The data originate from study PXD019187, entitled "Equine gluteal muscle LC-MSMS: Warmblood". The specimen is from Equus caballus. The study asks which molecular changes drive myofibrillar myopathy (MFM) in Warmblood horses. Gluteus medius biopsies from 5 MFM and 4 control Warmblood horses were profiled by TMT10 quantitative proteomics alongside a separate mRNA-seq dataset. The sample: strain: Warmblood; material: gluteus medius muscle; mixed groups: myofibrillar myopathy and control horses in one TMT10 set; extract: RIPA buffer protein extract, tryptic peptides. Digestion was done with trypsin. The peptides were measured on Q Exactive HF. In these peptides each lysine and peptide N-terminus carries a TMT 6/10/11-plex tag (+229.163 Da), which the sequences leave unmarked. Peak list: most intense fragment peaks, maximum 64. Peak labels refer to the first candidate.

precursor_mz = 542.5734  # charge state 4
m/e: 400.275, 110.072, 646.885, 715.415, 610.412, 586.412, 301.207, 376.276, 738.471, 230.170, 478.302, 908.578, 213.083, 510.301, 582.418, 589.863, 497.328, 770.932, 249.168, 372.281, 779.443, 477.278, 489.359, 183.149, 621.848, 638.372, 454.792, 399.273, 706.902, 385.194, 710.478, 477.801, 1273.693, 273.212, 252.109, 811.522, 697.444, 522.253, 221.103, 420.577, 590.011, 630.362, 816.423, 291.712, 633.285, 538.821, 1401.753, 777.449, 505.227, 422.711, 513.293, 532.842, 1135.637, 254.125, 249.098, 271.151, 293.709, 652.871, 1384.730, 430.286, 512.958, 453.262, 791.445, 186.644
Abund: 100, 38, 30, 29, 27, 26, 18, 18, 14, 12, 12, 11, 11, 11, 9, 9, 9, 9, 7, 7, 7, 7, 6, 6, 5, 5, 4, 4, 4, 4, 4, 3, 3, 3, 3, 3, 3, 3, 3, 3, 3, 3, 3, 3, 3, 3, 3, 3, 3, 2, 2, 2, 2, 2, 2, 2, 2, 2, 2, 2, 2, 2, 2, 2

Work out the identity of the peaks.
{"Imm-H": 110.07, "whole tag": 230.17, "int. HN": 252.11, "int. NR": 271.15, "a1": 273.21, "y3^2": 293.71, "b1": 301.21, "a2": 372.28, "y1": 376.28, "int. NNR": 385.19, "b2": 400.28, "b9^3": 420.58, "y6^2": 454.79, "y10^3": 477.28, "y2": 489.36, "b3": 497.33, "int. HNNR": 522.25, "y7^2": 532.84, "a4": 582.42, "y3": 586.41, "y8^2": 589.86, "y13^3": 590.01, "b4": 610.41, "b9-NH3^2": 621.85, "b9^2": 630.36, "y9-NH3^2": 638.37, "y9^2": 646.89, "y4-NH3": 697.44, "y10-NH3^2": 706.90, "a5": 710.48, "y10^2": 715.42, "b5": 738.47, "y11-NH3^2": 770.93, "y11^2": 779.44, "b12^2": 791.45, "y5": 811.52, "y6": 908.58}

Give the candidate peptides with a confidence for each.
AVPIQHNNRPPQPLK
Posterior probability: 99%

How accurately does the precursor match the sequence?
We calculate m/z 542.5771, so the error is -6.7 ppm.